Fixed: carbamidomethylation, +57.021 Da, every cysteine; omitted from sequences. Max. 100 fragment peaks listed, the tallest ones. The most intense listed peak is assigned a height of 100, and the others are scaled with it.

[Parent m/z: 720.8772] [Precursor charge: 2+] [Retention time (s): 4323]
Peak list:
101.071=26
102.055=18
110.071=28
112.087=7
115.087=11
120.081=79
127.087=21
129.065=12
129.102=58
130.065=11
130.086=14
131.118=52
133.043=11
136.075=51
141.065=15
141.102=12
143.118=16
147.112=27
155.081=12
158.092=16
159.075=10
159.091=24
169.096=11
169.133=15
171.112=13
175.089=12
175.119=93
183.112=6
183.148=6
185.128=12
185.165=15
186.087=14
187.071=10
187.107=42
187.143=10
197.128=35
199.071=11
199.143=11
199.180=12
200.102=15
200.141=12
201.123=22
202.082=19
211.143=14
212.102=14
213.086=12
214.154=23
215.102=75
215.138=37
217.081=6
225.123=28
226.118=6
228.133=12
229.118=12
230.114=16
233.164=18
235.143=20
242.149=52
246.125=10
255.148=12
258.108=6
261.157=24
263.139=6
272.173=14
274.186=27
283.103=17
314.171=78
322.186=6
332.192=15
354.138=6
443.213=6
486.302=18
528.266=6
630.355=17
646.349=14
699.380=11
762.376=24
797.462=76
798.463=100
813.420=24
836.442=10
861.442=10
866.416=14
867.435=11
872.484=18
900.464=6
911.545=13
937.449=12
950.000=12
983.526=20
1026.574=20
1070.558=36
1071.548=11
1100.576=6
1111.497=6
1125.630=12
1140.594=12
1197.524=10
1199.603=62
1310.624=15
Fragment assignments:
175.119: y1
322.186: y2
699.380: y5
813.420: y6
983.526: y8
1070.558: y9
1199.603: y10
242.149: b2
158.092: y1-17
1310.624: y11-17
225.123: b2-17
214.154: a2
101.071: imm(Q)
102.055: imm(E)
112.087: imm(R-17)
120.081: imm(F)
136.075: imm(Y)
Leading candidate: LQESGLNYTIFR [almost certain]
Molecular formula: C65H101N17O20; Precursor error: -0.7 ppm; Explained intensity: 27%; Organism: Phaeocystis antarctica; Observed mass: 1439.740 Da

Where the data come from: Organism: Phaeocystis antarctica. Tryptic digests of culture proteins; trap and C18 reverse-phase nano-LC (140 min gradient) on a Q Exactive Orbitrap, data-dependent top-10 MS2, label-free. The proteins were cleaved with trypsin. Mass spectrometer: Q Exactive.